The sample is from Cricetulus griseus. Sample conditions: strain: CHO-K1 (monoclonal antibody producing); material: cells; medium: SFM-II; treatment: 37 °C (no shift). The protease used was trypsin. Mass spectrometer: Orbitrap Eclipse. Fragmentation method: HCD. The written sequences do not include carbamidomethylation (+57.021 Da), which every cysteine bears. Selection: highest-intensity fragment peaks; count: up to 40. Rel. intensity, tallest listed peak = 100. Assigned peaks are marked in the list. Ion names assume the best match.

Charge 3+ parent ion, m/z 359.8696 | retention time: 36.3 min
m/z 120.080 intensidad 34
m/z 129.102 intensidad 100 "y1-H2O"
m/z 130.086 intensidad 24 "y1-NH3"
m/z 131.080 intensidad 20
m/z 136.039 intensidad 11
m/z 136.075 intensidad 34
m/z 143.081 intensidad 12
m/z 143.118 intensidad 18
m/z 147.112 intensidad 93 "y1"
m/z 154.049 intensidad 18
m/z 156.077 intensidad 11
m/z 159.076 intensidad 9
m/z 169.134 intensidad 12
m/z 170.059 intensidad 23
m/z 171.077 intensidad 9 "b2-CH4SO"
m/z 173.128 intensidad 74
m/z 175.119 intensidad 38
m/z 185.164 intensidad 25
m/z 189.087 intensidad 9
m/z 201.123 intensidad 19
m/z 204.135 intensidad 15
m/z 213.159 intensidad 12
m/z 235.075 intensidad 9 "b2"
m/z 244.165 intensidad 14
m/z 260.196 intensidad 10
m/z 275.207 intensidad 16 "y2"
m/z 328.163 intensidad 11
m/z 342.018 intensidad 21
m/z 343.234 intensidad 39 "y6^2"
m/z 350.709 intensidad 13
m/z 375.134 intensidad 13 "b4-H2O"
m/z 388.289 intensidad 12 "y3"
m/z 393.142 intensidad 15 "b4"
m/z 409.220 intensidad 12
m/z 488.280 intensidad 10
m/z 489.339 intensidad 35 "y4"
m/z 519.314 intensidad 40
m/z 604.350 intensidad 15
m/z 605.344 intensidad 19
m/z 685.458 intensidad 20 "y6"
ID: SM[Oxidation]SAPVTLKK
Confidence: firm, 99%
Mods: oxidation on M2
Bonds covered: 6 of 9
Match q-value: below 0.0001
Precursor neutral mass: 1076.587 Da
Order not fixed by the main ion series: S1-M2, S3-A4, P5-V6